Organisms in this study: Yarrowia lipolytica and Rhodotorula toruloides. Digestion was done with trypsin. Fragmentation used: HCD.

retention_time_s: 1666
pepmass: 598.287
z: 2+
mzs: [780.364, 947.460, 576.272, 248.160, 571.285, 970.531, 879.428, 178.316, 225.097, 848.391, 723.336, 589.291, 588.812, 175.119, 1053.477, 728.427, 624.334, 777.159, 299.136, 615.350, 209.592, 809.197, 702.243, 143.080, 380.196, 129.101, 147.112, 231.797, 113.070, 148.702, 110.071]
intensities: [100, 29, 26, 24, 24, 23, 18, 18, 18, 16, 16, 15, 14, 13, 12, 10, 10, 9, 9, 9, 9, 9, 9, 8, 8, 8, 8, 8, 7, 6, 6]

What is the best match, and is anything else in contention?
* AASSVGFSQADR, almost certain

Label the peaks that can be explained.
| m/z | ion |
|---|---|
| 175.119 | y1 |
| 576.272 | y5 |
| 723.336 | y6 |
| 780.364 | y7 |
| 879.428 | y8 |
| 1053.477 | y10 |
| 143.080 | b2 |
| 299.136 | b4-18 |
| 589.291 | parent-18^2+ |

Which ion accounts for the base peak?
m/z 780.364 = y7; the last 7 residues (GFSQADR), charge 1+.